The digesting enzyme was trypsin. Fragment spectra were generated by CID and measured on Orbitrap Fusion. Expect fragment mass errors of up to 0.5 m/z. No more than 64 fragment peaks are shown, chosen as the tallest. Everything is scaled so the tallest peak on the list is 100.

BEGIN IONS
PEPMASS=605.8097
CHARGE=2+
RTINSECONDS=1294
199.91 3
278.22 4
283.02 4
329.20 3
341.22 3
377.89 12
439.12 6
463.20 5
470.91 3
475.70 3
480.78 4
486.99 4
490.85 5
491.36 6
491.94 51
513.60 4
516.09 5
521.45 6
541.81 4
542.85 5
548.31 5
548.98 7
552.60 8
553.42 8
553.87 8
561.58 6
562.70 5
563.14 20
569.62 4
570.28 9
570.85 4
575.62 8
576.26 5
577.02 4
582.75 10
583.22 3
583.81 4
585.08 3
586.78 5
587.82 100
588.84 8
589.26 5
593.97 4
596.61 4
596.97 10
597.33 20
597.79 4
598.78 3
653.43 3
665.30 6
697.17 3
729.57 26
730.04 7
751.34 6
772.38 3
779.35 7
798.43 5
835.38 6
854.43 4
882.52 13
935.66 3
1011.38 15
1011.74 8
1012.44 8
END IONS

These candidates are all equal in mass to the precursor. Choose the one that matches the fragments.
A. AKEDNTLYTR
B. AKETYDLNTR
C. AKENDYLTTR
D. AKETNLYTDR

A; AKEDNTLYTR.

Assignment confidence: 0.99
Identified fragments:
| m/z | ion |
|---|---|
| 552.60 | y4 |
| 653.43 | y5 |
| 882.52 | y7 |
| 1011.38 | y8 |
| 570.28 | y9 2+ |
| 329.20 | b3 |
| 772.38 | b7 |
| 935.66 | b8 |
| 596.97 | precursor-H2O 2+ |